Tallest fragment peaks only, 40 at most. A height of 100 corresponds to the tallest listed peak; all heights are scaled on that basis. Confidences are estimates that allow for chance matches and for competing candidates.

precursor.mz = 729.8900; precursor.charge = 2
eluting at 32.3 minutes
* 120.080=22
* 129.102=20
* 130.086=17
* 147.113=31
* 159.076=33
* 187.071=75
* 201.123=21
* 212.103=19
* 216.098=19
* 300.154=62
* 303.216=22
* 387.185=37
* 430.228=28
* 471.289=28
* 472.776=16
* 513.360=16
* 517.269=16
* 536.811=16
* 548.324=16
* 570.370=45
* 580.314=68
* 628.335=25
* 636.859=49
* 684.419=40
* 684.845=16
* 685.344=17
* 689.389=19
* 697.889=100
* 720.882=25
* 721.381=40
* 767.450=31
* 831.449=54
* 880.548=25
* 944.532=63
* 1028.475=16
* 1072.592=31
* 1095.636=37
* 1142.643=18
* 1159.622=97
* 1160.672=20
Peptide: DALSQLM(ox)NGPIRK, probability 0.99
Chemical formula: C61H107N19O20S
Cleavages seen: 10 of 12
From protein: Retinoid-inducible serine carboxypeptidase (SCPEP1, Q9HB40)
Taxon: Homo sapiens
Precursor neutral mass: 1457.765 Da
Marked peaks: y1-H2O+ = 129.102, y1-NH3+ = 130.086, y1+ = 147.113, a2+ = 159.076, b2+ = 187.071, internal LS = 201.123, internal SQ = 216.098, b3+ = 300.154, y2+ = 303.216, b4+ = 387.185, y8++ = 472.776, y4+ = 513.360, y5+ = 570.370, y10++ = 580.314, b6+ = 628.335, y11++ = 636.859, y6+ = 684.419, prec-CH4SO++ = 697.889, prec-H2O++ = 720.882, prec-NH3++ = 721.381, y7-CH4SO+ = 767.450, y7+ = 831.449, y8+ = 944.532, y9+ = 1072.592, y10+ = 1159.622

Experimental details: Taxon: Homo sapiens. Digestion of the proteins employed trypsin. These are HCD spectra.